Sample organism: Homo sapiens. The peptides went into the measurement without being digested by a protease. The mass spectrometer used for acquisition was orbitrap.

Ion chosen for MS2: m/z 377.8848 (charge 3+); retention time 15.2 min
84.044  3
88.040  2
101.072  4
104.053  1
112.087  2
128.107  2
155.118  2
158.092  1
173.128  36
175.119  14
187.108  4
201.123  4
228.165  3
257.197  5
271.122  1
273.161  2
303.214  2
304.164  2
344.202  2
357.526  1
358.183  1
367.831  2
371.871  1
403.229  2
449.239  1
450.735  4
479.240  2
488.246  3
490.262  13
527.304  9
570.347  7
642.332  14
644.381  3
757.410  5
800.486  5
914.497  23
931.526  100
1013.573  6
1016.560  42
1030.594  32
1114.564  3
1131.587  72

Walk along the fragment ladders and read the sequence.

The precursor at m/z 377.8848, charge 3+, has a neutral mass of 1130.633 Da.

y ladder, read from the C-terminal end, beginning with water plus a proton (19.018):
y1 175.119: +156.101 = R
y2 303.214: +128.095 = K
y 644.381: +341.167 = an open gap
y 800.486: +156.105 = R
y 931.526: +131.040 = M
y 1030.594: +99.068 = V
Delta mass, final y ion to intact peptide (MH+): 101.05 = T

That gives TVMR[341.167]KR; these steps do not settle the rest.

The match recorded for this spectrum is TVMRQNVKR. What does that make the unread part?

- QNV: calculated 341.170, observed 341.167
The whole peptide comes to 1130.634 Da, against 1130.633 measured.

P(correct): 99%
Annotated peaks:
931.526: y7
173.128: a2
1030.594: y8
914.497: y7-NH3
175.119: y1
1013.573: y8-NH3
800.486: y6
101.072: imm. Q
201.123: b2
644.381: y5
84.044: imm. Q-NH3
303.214: y2
344.202: y8+++
112.087: imm. R-NH3
104.053: imm. M
158.092: y1-NH3